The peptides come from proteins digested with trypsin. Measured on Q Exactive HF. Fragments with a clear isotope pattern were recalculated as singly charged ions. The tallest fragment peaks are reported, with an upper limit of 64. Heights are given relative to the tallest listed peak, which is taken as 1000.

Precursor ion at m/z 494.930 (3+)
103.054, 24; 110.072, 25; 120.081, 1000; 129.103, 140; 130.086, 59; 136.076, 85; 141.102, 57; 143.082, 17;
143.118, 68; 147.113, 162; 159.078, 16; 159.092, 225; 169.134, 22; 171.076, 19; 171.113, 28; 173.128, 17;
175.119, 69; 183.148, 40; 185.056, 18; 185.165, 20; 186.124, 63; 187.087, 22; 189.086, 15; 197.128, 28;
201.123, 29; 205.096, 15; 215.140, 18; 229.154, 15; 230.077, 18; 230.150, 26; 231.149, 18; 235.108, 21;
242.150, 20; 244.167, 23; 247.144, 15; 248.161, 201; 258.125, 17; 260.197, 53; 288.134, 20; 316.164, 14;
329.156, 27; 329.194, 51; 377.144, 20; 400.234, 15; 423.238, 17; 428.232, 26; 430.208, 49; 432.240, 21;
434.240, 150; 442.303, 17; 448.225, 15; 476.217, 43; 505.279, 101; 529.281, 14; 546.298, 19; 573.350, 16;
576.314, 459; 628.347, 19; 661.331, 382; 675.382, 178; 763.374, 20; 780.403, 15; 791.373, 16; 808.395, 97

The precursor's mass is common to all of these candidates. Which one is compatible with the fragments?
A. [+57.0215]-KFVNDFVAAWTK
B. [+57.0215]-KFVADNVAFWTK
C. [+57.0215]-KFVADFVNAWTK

A, sequence [+57.0215]-KFVNDFVAAWTK. The matched b and y ions number 10 for A, 4 for B and 5 for C.

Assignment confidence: very likely
Fragment ions:
120.081,immonium F
129.103,y1-H2O
130.086,y1-NH3
143.082,internal AA
143.118,internal VA-CO
147.113,y1
159.092,immonium W
171.113,internal VA
186.124,b1
230.077,internal ND
230.150,y2-H2O
242.150,internal VAA
247.144,internal FV
248.161,y2
258.125,internal AW
288.134,internal WT
316.164,b2-NH3
377.144,internal NDF
428.232,internal VAAW
430.208,internal AAWT
434.240,y3
476.217,internal FVND
505.279,y4
529.281,b4-NH3
546.298,b4
576.314,y5
661.331,b5
675.382,y6
780.403,a6
791.373,b6-NH3
808.395,b6